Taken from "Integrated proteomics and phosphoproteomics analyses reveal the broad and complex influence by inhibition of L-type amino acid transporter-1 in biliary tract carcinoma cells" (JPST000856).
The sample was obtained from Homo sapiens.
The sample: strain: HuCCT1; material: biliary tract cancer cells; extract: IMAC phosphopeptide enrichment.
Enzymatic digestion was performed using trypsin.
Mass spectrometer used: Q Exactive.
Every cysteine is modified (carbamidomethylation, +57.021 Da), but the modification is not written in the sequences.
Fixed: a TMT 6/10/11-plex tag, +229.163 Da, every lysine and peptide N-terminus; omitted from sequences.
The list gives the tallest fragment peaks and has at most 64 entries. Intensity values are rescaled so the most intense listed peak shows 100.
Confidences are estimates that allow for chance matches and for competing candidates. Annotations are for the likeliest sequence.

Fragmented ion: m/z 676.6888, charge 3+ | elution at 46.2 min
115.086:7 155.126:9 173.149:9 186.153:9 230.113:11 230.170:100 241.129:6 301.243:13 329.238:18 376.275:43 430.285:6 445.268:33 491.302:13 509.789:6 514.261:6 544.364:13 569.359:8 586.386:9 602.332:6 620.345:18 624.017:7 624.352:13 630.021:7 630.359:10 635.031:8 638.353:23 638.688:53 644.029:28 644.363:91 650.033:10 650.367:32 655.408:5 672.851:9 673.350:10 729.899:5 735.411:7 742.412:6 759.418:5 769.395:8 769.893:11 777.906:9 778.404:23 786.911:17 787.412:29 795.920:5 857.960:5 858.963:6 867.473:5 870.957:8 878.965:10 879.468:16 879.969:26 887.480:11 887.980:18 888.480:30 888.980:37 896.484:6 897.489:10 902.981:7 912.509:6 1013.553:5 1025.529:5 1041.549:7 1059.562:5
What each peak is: 230.170 -> intact tag, 301.243 -> a1, 329.238 -> b1, 376.275 -> y1, 430.285 -> b2, 445.268 -> y5²⁺, 491.302 -> y2, 509.789 -> y6²⁺, 514.261 -> internal LRED, 569.359 -> b3-NH3, 586.386 -> b3, 602.332 -> y3-H2O, 620.345 -> y3, 644.029 -> p-H3PO4³⁺, 655.408 -> b4-H3PO4, 672.851 -> y9-H3PO4²⁺, 673.350 -> y9-H3PO4²⁺ M+1, 759.418 -> y4-NH3, 777.906 -> b11-H3PO4²⁺, 912.509 -> b6-H3PO4, 1041.549 -> b7-H3PO4
Peptide matches:
* VTRS[Phospho]QEELREDK (0.99)
Chemical formula: C76[13C]8H145N22[15N]2O31P
Share of listed intensity explained: 36%
From protein: Afadin (AFDN, P55196)
Residues: 1272-1283
Taxon: Homo sapiens
Precursor neutral mass: 2027.045 Da
Residues the ladder does not order: S4-E6, L8-R9